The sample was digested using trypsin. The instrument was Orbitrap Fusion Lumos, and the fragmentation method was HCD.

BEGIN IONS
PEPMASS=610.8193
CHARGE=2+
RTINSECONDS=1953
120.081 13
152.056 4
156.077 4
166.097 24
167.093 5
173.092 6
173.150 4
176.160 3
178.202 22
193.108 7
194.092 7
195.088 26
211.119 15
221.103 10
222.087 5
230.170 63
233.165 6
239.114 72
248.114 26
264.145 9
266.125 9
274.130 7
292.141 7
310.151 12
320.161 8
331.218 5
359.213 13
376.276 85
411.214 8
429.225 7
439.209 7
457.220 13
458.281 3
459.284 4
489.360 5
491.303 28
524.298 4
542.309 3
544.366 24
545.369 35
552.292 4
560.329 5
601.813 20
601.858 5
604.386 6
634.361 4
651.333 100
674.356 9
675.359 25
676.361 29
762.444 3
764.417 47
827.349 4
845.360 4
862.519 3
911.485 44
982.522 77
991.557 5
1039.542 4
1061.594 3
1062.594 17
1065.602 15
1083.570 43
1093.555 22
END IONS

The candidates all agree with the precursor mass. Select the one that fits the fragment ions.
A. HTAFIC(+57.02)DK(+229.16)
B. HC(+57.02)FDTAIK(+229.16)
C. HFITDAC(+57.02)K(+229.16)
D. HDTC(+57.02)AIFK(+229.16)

The answer is HTAFIC(+57.02)DK(+229.16), option A. Compare the matched b and y ions: 11 for A, 4 for B, 3 for C and 3 for D.

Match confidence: 99%
Ion assignments:
  376.28 y1
  491.30 y2
  651.33 y3
  764.42 y4
  911.49 y5
  982.52 y6
  1083.57 y7
  239.11 b2
  310.15 b3
  457.22 b4
  845.36 b7
  221.10 b2-18
  292.14 b3-18
  439.21 b4-18
  552.29 b5-18
  827.35 b7-18
  211.12 a2
  429.23 a4
  601.81 p-18^2
  173.09 int(TA)
  320.16 int(TAF)
  120.08 imm. F
  230.17 whole tag